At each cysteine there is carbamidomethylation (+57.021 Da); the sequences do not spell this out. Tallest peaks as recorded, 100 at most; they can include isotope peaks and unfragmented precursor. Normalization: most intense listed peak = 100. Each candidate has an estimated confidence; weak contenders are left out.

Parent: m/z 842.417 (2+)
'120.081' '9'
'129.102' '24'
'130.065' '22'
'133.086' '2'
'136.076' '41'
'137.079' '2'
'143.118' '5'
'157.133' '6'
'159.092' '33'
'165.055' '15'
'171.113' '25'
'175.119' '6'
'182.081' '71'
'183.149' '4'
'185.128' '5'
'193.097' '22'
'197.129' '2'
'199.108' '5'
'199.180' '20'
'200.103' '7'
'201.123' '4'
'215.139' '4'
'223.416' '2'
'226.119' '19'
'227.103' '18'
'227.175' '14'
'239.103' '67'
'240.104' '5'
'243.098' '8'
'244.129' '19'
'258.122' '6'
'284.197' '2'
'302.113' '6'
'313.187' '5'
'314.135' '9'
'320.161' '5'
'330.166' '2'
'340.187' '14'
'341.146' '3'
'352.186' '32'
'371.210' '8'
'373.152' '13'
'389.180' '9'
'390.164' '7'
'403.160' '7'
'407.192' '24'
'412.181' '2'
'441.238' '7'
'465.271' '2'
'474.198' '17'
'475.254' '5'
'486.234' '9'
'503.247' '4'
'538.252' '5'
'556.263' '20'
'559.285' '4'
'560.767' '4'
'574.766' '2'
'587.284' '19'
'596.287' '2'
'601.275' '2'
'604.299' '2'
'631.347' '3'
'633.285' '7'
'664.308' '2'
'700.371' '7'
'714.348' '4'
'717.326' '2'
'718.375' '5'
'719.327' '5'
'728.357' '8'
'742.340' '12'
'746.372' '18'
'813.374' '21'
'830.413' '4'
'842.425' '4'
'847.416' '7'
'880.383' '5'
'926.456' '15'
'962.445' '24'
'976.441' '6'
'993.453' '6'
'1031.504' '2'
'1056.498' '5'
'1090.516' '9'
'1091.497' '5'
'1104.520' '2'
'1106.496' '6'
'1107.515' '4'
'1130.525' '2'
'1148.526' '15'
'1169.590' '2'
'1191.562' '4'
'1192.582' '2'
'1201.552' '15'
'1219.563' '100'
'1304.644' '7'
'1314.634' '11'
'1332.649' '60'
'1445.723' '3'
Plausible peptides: {"DKYPEITDWAIIGY": 0.99}
Matched intensity: 72%
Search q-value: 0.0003
Observed mass: 1682.819 Da
Specificity: one end was not made by the enzyme
Stretches of unproven order: D1-K2, P4-E5
Assignments: 136.08: immonium Y, 137.08: immonium Y M+1, 143.12: internal-IG-CO, 157.13: internal-AI-CO, 159.09: immonium W, 171.11: internal-IG, 182.08: y1, 185.13: internal-AI, 197.13: internal-IT-H2O, 199.18: internal-II-CO, 215.14: internal-IT, 226.12: b2-H2O, 227.10: b2-NH3, 227.18: internal-II, 239.10: y2, 240.10: y2 M+1, 244.13: b2, 258.12: internal-WA, 284.20: internal-IIG, 302.11: internal-DW, 330.17: internal-ITD, 340.19: internal-PEI, 352.19: y3, 371.21: internal-WAI, 373.15: internal-DWA, 389.18: b3-H2O, 390.16: b3-NH3, 403.16: internal-TDW, 407.19: b3, 465.27: y4, 474.20: internal-TDWA, 486.23: b4-H2O, 503.25: internal-YPEI, 556.26: internal-PEITD, 574.77: b9++, 601.28: b10-H2O++, 633.29: b5, 718.38: a6, 728.36: b6-H2O, 742.34: internal-PEITDW, 746.37: b6, 847.42: b7, 962.45: b8, 1130.53: b9-H2O, 1148.53: b9, 1191.56: a10, 1201.55: b10-H2O, 1219.56: b10, 1304.64: a11, 1314.63: b11-H2O, 1332.65: b11, 1445.72: b12

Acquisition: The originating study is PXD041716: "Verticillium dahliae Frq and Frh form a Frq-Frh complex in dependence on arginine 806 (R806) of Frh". Organism of origin: Verticillium dahliae JR2. The sample: strain: JR2; material: mycelium; medium: simulated xylem medium; time: 2 days; extract: GFP pull-down eluate. Proteins were digested with trypsin. What were the spectra measured on? Q Exactive HF. Fragments with a clear isotope pattern were recalculated as singly charged ions.